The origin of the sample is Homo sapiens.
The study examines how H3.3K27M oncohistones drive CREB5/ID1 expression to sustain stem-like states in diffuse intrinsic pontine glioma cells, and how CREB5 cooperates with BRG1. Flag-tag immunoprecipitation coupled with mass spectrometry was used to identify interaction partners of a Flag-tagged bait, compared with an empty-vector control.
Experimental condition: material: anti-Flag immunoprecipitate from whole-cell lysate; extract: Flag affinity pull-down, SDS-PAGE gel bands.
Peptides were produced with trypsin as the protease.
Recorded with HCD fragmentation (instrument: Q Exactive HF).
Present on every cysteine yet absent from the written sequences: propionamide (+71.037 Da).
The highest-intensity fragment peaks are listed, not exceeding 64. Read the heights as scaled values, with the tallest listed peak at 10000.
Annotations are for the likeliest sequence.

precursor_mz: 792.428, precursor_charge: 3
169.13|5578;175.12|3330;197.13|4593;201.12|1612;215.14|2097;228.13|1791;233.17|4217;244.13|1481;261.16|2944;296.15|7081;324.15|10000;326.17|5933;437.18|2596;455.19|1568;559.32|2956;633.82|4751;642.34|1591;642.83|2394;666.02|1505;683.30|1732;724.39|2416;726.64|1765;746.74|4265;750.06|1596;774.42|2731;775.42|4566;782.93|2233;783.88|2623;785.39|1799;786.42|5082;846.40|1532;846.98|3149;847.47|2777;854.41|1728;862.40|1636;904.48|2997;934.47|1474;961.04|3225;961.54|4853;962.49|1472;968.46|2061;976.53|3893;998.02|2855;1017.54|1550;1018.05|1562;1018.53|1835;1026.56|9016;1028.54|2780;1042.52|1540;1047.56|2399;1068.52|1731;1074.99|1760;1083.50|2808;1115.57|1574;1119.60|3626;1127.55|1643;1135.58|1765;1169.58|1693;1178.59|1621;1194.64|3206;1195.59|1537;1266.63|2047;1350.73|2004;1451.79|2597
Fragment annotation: 976.53 = y9 | 1047.56 = y10 +A | 1194.64 = y11 +F | 1350.73 = y13 +GV | 1451.79 = y14 +T | 782.93 = y15++ +L | 846.98 = y16++ +K | 961.04 = y18++ +LD | 1026.56 = y19++ +M | 1119.60 = y20++ +W | 746.74 = y20+++ | 324.15 = b2 +HW | 455.19 = b3 +M | 683.30 = b5 +LD | 998.02 = b18++ | 774.42 = y15-NH3++ | 1017.54 = y19-H2O++ | 1018.05 = y19-NH3++ | 437.18 = b3-H2O | 296.15 = a2 | 786.42 = prec-H2O+++ | 197.13 = int LT-H2O | 215.14 = int LT | 244.13 = int DK | 961.54 = y18++ isotope
Candidate sequences:
1. HWMLDKLTGVFAPRPSTGPHK	probable
Modified residues: none; Formula: C109H167N31O27S; Matched intensity: 49%; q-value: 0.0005; Stretches of unproven order: L4-D5, G9-V10, P13-G18, P19-K21